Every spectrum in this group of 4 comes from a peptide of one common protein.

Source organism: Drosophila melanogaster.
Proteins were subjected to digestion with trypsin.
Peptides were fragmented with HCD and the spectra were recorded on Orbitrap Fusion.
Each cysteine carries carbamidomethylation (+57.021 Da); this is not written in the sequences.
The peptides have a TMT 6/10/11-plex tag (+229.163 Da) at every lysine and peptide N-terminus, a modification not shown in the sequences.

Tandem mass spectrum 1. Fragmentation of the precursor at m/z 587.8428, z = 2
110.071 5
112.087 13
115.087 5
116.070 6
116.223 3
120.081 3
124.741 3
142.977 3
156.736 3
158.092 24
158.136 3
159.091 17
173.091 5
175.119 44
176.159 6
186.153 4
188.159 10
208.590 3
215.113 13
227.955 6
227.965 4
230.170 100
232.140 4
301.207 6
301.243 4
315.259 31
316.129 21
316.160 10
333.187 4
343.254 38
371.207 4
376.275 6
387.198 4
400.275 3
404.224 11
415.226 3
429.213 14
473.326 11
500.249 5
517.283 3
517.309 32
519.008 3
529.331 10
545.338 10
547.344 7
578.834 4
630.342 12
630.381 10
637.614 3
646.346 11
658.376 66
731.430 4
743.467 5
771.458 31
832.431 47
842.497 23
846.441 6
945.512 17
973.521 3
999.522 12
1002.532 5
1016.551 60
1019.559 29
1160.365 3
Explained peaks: [(175.119, "y1+ +R"), (232.140, "y2+ +G"), (333.187, "y3+ +T"), (404.224, "y4+ +A"), (517.309, "y5+ +I"), (646.346, "y6+ +E"), (832.431, "y7+ +W"), (343.254, "b1+ +I"), (529.331, "b2+ +W"), (658.376, "b3+ +E"), (771.458, "b4+ +I"), (842.497, "b5+ +A"), (158.092, "y1-NH3+"), (215.113, "y2-NH3+"), (316.160, "y3-NH3+"), (387.198, "y4-NH3+"), (315.259, "a1+"), (630.381, "a3+"), (743.467, "a4+"), (578.834, "precursor-H2O++"), (173.091, "internal AT"), (316.129, "internal WE"), (429.213, "internal WEI"), (500.249, "internal WEIA"), (112.087, "immonium R-NH3"), (159.091, "immonium W"), (230.170, "intact tag")]
Peptide: IWEIATGR (confident, 99%)

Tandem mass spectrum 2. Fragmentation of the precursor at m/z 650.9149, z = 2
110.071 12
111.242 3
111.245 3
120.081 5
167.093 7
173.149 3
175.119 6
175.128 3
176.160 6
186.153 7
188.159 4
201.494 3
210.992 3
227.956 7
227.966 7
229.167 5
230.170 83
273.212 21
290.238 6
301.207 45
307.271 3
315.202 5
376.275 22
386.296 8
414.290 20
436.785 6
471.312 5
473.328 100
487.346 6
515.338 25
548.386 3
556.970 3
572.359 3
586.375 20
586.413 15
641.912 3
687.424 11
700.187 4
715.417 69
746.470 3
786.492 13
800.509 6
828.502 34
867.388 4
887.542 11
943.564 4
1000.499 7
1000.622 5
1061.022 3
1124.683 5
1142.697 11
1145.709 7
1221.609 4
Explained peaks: [(376.275, "y1+ +K"), (473.328, "y2+ +P"), (586.413, "y3+ +L"), (786.492, "y5+ +AE"), (887.542, "y6+ +T"), (1000.622, "y7+ +L"), (301.207, "b1+ +A"), (414.290, "b2+ +L"), (515.338, "b3+ +T"), (586.375, "b4+ +A"), (715.417, "b5+ +E"), (828.502, "b6+ +L"), (273.212, "a1+"), (386.296, "a2+"), (487.346, "a3+"), (687.424, "a5+"), (800.509, "a6+"), (641.912, "precursor-H2O++"), (230.170, "intact tag")]
Peptide: ALTAELPK (confident, 99%)

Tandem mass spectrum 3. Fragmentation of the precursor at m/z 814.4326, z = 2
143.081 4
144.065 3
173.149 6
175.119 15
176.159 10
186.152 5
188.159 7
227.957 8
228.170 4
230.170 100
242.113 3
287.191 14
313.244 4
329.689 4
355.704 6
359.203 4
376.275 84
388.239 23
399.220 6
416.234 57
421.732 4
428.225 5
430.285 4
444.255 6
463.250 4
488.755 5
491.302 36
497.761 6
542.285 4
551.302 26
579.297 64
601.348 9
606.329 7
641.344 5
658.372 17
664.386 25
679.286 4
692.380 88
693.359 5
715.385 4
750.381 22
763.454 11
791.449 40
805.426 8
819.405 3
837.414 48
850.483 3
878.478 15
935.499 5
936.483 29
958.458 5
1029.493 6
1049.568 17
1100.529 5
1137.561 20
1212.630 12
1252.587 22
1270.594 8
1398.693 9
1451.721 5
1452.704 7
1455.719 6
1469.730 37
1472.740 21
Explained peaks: [(376.275, "y1+ +K"), (491.302, "y2+ +D"), (606.329, "y3+ +D"), (693.359, "y4+ +S"), (750.381, "y5+ +G"), (837.414, "y6+ +S"), (936.483, "y7+ +V"), (1049.568, "y8+ +L"), (1212.630, "y9+ +Y"), (287.191, "b1+ +G"), (416.234, "b2+ +E"), (579.297, "b3+ +Y"), (692.380, "b4+ +L"), (791.449, "b5+ +V"), (878.478, "b6+ +S"), (935.499, "b7+ +G"), (1137.561, "b9+ +SD"), (1252.587, "b10+ +D"), (819.405, "y6-H2O+"), (388.239, "a2+"), (551.302, "a3+"), (664.386, "a4+"), (763.454, "a5+"), (850.483, "a6+"), (805.426, "precursor-H2O++"), (230.170, "intact tag")]
Peptide: GEYLVSGSDDK (confident, 99%)

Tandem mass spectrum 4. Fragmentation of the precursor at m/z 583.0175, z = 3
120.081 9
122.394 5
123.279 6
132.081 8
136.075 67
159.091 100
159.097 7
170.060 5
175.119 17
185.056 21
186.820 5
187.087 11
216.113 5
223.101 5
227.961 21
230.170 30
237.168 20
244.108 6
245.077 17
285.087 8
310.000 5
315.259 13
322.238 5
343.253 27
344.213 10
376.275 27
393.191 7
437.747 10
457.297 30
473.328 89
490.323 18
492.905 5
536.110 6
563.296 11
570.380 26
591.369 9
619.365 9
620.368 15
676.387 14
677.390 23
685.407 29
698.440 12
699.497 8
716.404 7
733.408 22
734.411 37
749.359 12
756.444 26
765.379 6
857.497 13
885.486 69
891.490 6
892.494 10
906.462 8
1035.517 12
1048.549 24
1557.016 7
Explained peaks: [(376.275, "y1+ +K"), (473.328, "y2+ +P"), (237.168, "y2++"), (699.497, "y4+ +LI"), (343.253, "b1+ +L"), (457.297, "b2+ +N"), (570.380, "b3+ +I"), (685.407, "b4+ +D"), (756.444, "b5+ +A"), (885.486, "b6+ +E"), (1048.549, "b7+ +Y"), (315.259, "a1+"), (857.497, "a6+"), (136.075, "immonium Y"), (230.170, "intact tag")]
Peptide: LNIDAEYLIPK (confident, 99%)

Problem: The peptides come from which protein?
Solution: Ribosome biogenesis protein BOP1 homolog (CG5033, Q7K0Y1).

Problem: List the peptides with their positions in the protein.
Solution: ALTAELPK (133-140), LNIDAEYLIPK (415-425), GEYLVSGSDDK (459-469), IWEIATGR (473-480).

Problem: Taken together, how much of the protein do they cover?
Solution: Residue count: 38 covered of 784 total (5%).